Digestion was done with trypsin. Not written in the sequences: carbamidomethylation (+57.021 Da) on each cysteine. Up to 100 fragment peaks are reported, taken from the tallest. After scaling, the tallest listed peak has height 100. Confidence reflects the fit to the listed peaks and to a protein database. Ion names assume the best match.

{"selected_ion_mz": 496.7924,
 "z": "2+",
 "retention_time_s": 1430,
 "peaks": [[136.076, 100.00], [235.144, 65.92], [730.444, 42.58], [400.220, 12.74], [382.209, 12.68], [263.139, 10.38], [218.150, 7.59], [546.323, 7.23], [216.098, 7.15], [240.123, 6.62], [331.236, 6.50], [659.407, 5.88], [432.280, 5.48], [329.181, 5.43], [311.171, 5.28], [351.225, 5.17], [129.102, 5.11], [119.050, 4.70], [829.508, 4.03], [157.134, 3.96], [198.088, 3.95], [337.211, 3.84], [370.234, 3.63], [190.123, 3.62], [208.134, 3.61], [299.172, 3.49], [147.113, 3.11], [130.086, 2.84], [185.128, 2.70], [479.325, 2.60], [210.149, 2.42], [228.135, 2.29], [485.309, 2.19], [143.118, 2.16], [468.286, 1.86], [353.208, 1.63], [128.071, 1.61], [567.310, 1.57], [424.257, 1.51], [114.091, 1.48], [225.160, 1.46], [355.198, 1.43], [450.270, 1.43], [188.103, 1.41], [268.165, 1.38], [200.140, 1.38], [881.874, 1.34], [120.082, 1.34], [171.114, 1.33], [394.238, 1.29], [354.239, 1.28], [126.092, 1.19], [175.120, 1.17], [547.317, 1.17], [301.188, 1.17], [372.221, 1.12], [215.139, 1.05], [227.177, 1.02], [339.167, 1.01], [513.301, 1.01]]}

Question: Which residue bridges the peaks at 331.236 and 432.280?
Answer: A gap of 101.044 fits threonine (T), residue mass 101.048.

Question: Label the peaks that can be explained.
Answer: 147.11 is y1 +K, 218.15 is y2 +A, 331.24 is y3 +L, 432.28 is y4 +T, 546.32 is y5 +N, 659.41 is y6 +L, 730.44 is y7 +A, 829.51 is y8 +V, 263.14 is b2 +YV, 129.10 is y1-H2O, 130.09 is y1-NH3, 200.14 is y2-H2O, 208.13 is y4-NH3++, 235.14 is a2, 143.12 is int. VA-CO, 157.13 is int. AL-CO, 171.11 is int. VA, 185.13 is int. AL, 188.10 is int. NT-CO, 198.09 is int. NT-H2O, 215.14 is int. TL, 216.10 is int. NT, 228.14 is int. LN, 299.17 is int. ALN, 311.17 is int. LNT-H2O, 329.18 is int. LNT, 400.22 is int. ALNT, 136.08 is imm. Y

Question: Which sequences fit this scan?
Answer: YVALNTLAK (confidence 0.99)

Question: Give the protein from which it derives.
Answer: AP-1 complex subunit gamma (ACA1_138990, L8GMK5), residues 287 to 295.